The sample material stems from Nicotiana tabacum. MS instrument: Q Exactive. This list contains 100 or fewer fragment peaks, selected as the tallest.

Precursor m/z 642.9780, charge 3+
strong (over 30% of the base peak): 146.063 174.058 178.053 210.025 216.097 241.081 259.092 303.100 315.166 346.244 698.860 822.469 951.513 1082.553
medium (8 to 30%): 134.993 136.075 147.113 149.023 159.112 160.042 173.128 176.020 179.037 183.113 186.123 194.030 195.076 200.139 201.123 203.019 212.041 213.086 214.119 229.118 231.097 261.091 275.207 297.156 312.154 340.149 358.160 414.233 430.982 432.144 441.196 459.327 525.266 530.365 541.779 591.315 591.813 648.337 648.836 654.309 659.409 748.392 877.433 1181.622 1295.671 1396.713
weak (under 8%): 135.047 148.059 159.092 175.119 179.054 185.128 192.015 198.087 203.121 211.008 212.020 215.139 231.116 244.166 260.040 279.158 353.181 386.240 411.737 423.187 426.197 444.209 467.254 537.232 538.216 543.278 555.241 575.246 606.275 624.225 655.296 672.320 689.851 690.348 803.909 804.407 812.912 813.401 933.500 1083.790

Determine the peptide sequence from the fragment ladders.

Neutral precursor mass: 1925.912 Da, from m/z 642.9780 at charge 3+.

The y ladder begins at 19.018 (water plus a proton) and is read from the C-terminus:
y1 147.113: +128.095 = K
y2 275.207: +128.094 = K
y3 346.244: +71.037 = A
y4 459.327: +113.083 = L/I
y5 530.365: +71.038 = A
y6 659.409: +129.044 = E
y7 822.469: +163.060 = Y
y8 951.513: +129.044 = E
y9 1082.553: +131.040 = M
y10 1181.622: +99.069 = V
y11 1295.671: +114.049 = N
y12 1396.713: +101.042 = T
Last y -> MH+ (whole peptide): 530.21 = a gap (residues unknown)

b series, N-terminal residue first, counted from a proton (1.007):
b1 174.058: +173.051 = M with the terminal +42.01
b2 303.100: +129.042 = E
b3 432.144: +129.044 = E

b 432.144 plus y 1396.713 differs from the neutral mass plus two protons by 99.07 = V

The peptide that matches is [Acetyl]-MEEVTNVMEYEAIAKK, with a calculated mass of 1925.911 Da. These steps cannot tell L from I.

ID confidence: almost certain
What each peak is: 146.06 (a1), 1082.55 (y9), 174.06 (b1), 259.09 (EE internal), 216.10 (TN internal), 951.51 (y8), 698.86 (y12²⁺), 315.17 (VTN internal), 822.47 (y7), 303.10 (b2), 241.08 (EE-H2O internal), 346.24 (y3), 201.12 (VT internal), 1181.62 (y10), 432.14 (b3), 147.11 (y1), 186.12 (NV-CO internal), 530.37 (y5), 136.08 (immonium Y), 1295.67 (y11), 659.41 (y6), 231.10 (EE-CO internal), 648.84 (y11²⁺ isotope), 275.21 (y2), 1396.71 (y12), 648.34 (y11²⁺), 340.15 (EEV-H2O internal), 748.39 (y13²⁺), 541.78 (y9²⁺), 591.81 (y10²⁺ isotope), 200.14 (AK internal), 173.13 (VT-CO internal), 459.33 (y4), 214.12 (NV internal), 229.12 (EV internal), 591.32 (y10²⁺), 414.23 (VTNV internal), 183.11 (VT-H2O internal), 297.16 (VTN-H2O internal), 358.16 (EEV internal), 877.43 (y15²⁺), 261.09 (ME internal), 690.35 (y12-NH3²⁺), 804.41 (y14-NH3²⁺), 198.09 (TN-H2O internal), 933.50 (y8-H2O), 203.12 (VM-CO internal), 689.85 (y12-H2O²⁺), 812.91 (y14²⁺), 813.40 (y14²⁺ isotope), 803.91 (y14-H2O²⁺), 444.21 (EVTN internal), 467.25 (y8-H2O²⁺), 411.74 (y7²⁺), 185.13 (AI internal), 231.12 (VM internal)